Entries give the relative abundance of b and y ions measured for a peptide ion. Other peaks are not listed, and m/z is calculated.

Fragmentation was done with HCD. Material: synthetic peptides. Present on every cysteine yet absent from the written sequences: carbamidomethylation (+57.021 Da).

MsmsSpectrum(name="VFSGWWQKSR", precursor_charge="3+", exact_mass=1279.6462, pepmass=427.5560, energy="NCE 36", Mz=[175.1190, 247.1441, 262.1510, 352.6956, 390.2459, 445.7352, 474.2459, 517.7620, 518.3045, 591.2961, 704.3839, 890.4631, 947.4846, 1034.5166], i=[198, 44, 198, 88, 296, 55, 99, 165, 516, 11, 999, 110, 165, 99], label=["y1", "b2", "y2", "y5²⁺", "y3", "y6²⁺", "y7²⁺", "y8²⁺", "y4", "y9²⁺", "y5", "y6", "y7", "y8"])

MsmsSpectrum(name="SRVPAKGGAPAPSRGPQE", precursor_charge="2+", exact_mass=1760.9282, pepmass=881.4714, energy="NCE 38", Mz=[244.1404, 343.2088, 373.1718, 430.1932, 511.2987, 545.3118, 586.2944, 588.8278, 626.3256, 639.3937, 666.8784, 695.3891, 710.3706, 759.9048, 770.3792, 807.9448, 824.4737, 841.4163, 938.4690, 992.5636, 1009.5061, 1066.5276, 1123.5491, 1251.6440, 1322.6812, 1419.7339, 1518.8024], i=[970, 485, 279, 176, 147, 59, 73, 73, 250, 264, 558, 191, 382, 103, 294, 323, 323, 88, 852, 441, 147, 176, 999, 206, 132, 867, 264], label=["b2", "b3", "y3", "y4", "b5", "b12²⁺", "y5", "b13²⁺", "y13²⁺", "b6", "b14²⁺", "b15²⁺", "y15²⁺", "y16²⁺", "y7", "b17²⁺", "b9", "y8", "y9", "b11", "y10", "y11", "y12", "y13", "y14", "y15", "y16"])

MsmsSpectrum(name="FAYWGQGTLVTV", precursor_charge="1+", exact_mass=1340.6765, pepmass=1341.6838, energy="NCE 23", Mz=[625.2769, 717.4141, 753.3355, 774.4356, 810.3569, 911.4046, 960.5149, 1024.4886, 1123.5571, 1224.6047], i=[40, 50, 160, 150, 70, 210, 140, 400, 999, 250], label=["b5", "y7", "b6", "y8", "b7", "b8", "y9", "b9", "b10", "b11"])

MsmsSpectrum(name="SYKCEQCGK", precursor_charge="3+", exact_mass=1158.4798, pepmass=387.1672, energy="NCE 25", Mz=[147.1128, 204.1343, 251.1026, 334.6391, 364.1649, 391.1520, 455.1995, 492.2235, 536.7311, 539.2283, 621.2661, 668.2708, 781.2968], i=[80, 90, 70, 10, 230, 10, 999, 50, 390, 50, 80, 20, 300], label=["y1", "y2", "b2", "b5²⁺", "y3", "y6²⁺", "y7²⁺", "y4", "y8²⁺", "b4", "y5", "b5", "y6"])

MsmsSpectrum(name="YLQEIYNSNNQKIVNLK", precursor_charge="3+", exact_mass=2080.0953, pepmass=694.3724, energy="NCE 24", Mz=[147.1128, 260.1969, 277.1547, 374.2398, 405.2133, 534.2559, 535.8195, 579.3355, 636.3569, 647.3399, 717.8886, 774.4307, 810.4033, 838.9520, 902.9813, 911.4601, 959.5233, 968.0021, 1271.7067], i=[95, 48, 357, 48, 190, 190, 48, 166, 357, 119, 999, 452, 24, 714, 856, 24, 95, 24, 24], label=["y1", "y2", "b2", "y3", "b3", "b4", "y9²⁺", "y10²⁺", "y11²⁺", "b5", "y12²⁺", "y13²⁺", "b6", "y14²⁺", "y15²⁺", "b15²⁺", "y16²⁺", "b16²⁺", "y11"])

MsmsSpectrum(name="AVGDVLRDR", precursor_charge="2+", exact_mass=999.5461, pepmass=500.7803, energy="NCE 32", Mz=[171.1128, 175.1190, 228.1343, 280.1692, 290.1459, 329.7034, 343.1612, 387.2169, 415.7276, 442.2296, 446.2470, 465.2618, 559.3311, 658.3995, 711.4148, 773.4265, 826.4418, 830.4479], i=[270, 589, 40, 30, 60, 999, 80, 70, 180, 20, 20, 190, 40, 40, 40, 20, 450, 140], label=["b2", "y1", "b3", "y4²⁺", "y2", "y5²⁺", "b4", "y6²⁺", "y7²⁺", "b5", "y3", "y8²⁺", "y4", "y5", "b7", "y6", "b8", "y7"])

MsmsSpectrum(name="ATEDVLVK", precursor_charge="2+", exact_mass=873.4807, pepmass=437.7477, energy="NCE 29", Mz=[147.1128, 173.0921, 246.1812, 359.2653, 402.2291, 458.3337, 573.3607, 629.3141, 702.4033, 803.4509], i=[240, 390, 310, 180, 120, 210, 480, 10, 999, 280], label=["y1", "b2", "y2", "y3", "y7²⁺", "y4", "y5", "b6", "y6", "y7"])

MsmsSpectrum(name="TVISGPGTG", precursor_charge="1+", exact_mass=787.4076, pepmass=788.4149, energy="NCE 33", Mz=[177.0870, 201.1234, 234.1084, 314.2074, 331.1612, 388.1827, 401.2395, 458.2609, 475.2147, 588.2988, 612.3351, 713.3828], i=[70, 360, 30, 70, 999, 490, 40, 20, 220, 100, 20, 20], label=["y2", "b2", "y3", "b3", "y4", "y5", "b4", "b5", "y6", "y7", "b7", "b8"])

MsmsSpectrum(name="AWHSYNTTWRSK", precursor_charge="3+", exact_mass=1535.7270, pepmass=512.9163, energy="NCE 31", Mz=[147.1128, 234.1448, 258.1237, 288.6663, 339.1901, 380.1641, 389.7140, 390.2459, 395.1826, 430.6879, 446.7354, 482.2146, 528.2671, 571.7831, 576.3253, 640.3126, 645.2780, 652.3020, 677.3729, 733.3522, 759.3209, 778.4206, 860.3686, 892.4636, 1055.5269, 1142.5588], i=[50, 30, 220, 60, 90, 20, 70, 90, 210, 30, 60, 50, 50, 350, 729, 999, 50, 20, 440, 30, 130, 140, 40, 120, 100, 120], label=["y1", "y2", "b2", "y4²⁺", "y5²⁺", "b6²⁺", "y6²⁺", "y3", "b3", "b7²⁺", "y7²⁺", "b4", "y8²⁺", "y9²⁺", "y4", "y10²⁺", "b5", "b10²⁺", "y5", "y11²⁺", "b6", "y6", "b7", "y7", "y8", "y9"])

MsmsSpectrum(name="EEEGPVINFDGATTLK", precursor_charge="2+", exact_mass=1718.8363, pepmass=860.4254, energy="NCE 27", Mz=[147.1128, 259.0925, 260.1969, 361.2445, 388.1351, 445.1565, 462.2922, 533.3293, 590.3508, 638.3508, 641.2777, 666.8615, 705.3777, 731.3828, 754.3618, 795.9041, 852.4462, 868.4047, 966.4891, 1079.5731, 1178.6416, 1275.6943, 1332.7158, 1461.7584], i=[50, 130, 40, 70, 60, 40, 90, 20, 170, 370, 110, 170, 160, 100, 80, 10, 250, 20, 999, 629, 70, 230, 190, 60], label=["y1", "b2", "y2", "y3", "b3", "b4", "y4", "y5", "y6", "y12²⁺", "b6", "y13²⁺", "y7", "y14²⁺", "b7", "y15²⁺", "y8", "b8", "y9", "y10", "y11", "y12", "y13", "y14"])

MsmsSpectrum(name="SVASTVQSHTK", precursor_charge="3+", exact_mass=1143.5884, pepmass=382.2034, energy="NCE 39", Mz=[147.1128, 187.1077, 248.1605, 258.1448, 385.2194, 472.2514, 600.3100, 699.3784, 800.4261, 887.4581], i=[749, 999, 739, 310, 729, 909, 889, 769, 190, 160], label=["y1", "b2", "y2", "b3", "y3", "y4", "y5", "y6", "y7", "y8"])

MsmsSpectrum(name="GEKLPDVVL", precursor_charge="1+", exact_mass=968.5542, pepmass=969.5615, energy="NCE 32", Mz=[187.0713, 231.1703, 315.1663, 428.2504, 542.3184, 655.4025, 739.3985, 783.4974, 838.4669], i=[50, 50, 210, 999, 509, 110, 190, 90, 170], label=["b2", "y2", "b3", "b4", "y5", "y6", "b7", "y7", "b8"])

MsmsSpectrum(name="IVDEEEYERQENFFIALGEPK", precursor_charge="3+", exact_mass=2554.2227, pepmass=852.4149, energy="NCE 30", Mz=[147.1128, 213.1598, 244.1656, 328.1867, 430.2296, 543.3137, 614.3508, 727.4349, 767.8364, 774.9121, 839.4334, 841.3707, 874.5033, 920.9650, 985.4863, 1021.5717, 1050.0077, 1114.5289, 1135.6146, 1163.5215, 1172.0424, 1221.5767], i=[88, 340, 746, 121, 209, 165, 274, 187, 33, 88, 77, 33, 143, 198, 154, 66, 165, 198, 22, 198, 999, 187], label=["y1", "b2", "y2", "b3", "y4", "y5", "y6", "y7", "b12²⁺", "y13²⁺", "y14²⁺", "b13²⁺", "y8", "y15²⁺", "y16²⁺", "y9", "y17²⁺", "y18²⁺", "y10", "b9", "y19²⁺", "y20²⁺"])

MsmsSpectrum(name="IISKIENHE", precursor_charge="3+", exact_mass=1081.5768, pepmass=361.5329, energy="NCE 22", Mz=[148.0604, 227.1754, 285.1194, 385.1956, 399.1623, 428.7116, 485.2536, 528.2049, 641.2889, 769.3839, 856.4159], i=[60, 60, 30, 130, 40, 999, 959, 90, 230, 40, 40], label=["y1", "b2", "y2", "y6²⁺", "y3", "y7²⁺", "y8²⁺", "y4", "y5", "y6", "y7"])